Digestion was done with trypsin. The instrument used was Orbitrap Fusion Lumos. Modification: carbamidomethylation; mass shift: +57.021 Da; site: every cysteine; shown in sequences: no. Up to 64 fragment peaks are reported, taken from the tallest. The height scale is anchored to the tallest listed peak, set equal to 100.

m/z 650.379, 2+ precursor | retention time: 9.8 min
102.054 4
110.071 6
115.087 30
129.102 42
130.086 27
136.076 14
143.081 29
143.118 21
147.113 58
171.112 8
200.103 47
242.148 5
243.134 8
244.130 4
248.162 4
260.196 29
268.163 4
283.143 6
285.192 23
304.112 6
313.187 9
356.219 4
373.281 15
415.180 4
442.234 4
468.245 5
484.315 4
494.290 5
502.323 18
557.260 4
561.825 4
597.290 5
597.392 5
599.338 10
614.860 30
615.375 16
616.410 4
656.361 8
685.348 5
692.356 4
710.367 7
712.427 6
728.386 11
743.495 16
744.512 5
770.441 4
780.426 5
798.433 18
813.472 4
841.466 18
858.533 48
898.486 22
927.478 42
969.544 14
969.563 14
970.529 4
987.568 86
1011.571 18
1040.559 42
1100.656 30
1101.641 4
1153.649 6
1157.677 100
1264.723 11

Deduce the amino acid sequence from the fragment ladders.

The precursor is at m/z 650.379, its charge is 2+, and its neutral mass is 1298.743 Da.

The y series goes from the C-terminus, and its starting value is water plus a proton (19.018):
y1 147.113: +128.095 = K
y2 260.196: +113.083 = L/I
y3 373.281: +113.085 = L/I
y4 502.323: +129.042 = E
y6 743.495: +241.172 = a gap consistent with K + L/I
y7 858.533: +115.038 = D
y8 987.568: +129.035 = E
y9 1100.656: +113.088 = L/I
y10 1157.677: +57.021 = G
End of the y ladder to MH+: 142.07 = perhaps A + A

The b ladder begins at 1.007 (a proton) and is read from the N-terminus:
b2 143.081: +142.074 = perhaps A + A
b3 200.103: +57.022 = G
b4 313.187: +113.084 = L/I
b5 442.234: +129.047 = E
b6 557.260: +115.026 = D
b7 685.348: +128.088 = K
b8 798.433: +113.085 = L/I
b9 927.478: +129.045 = E
b10 1040.559: +113.081 = L/I
b11 1153.649: +113.090 = L/I
Taking water and the last b ion from MH+ leaves 128.09 = K

The steps fix [gap 142.074]GLEDKLELLK, where a mass stands for residues that they leave open. Any L could be I.

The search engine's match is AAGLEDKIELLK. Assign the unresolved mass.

- AA: calculated 142.074, observed 142.074
Calculated mass 1298.745 Da; observed 1298.743 Da.

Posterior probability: 99%
Annotated peaks: 147.113 is y1+; 260.196 is y2+; 373.281 is y3+; 502.323 is y4+; 743.495 is y6+; 858.533 is y7+; 987.568 is y8+; 494.290 is y8++; 1100.656 is y9+; 1157.677 is y10+; 614.860 is y11++; 143.081 is b2+; 200.103 is b3+; 313.187 is b4+; 442.234 is b5+; 557.260 is b6+; 685.348 is b7+; 798.433 is b8+; 927.478 is b9+; 1040.559 is b10+; 1153.649 is b11+; 129.102 is y1-H2O+; 130.086 is y1-NH3+; 484.315 is y4-H2O+; 597.392 is y5-H2O+; 969.563 is y8-H2O+; 780.426 is b8-H2O+; 115.087 is a2+; 285.192 is a4+; 770.441 is a8+; 143.118 is internal GL-CO; 171.112 is internal GL; 242.148 is internal AGL; 243.134 is internal LE; 244.130 is internal DK; 356.219 is internal IEL; 415.180 is internal GLED; 102.054 is imm(E)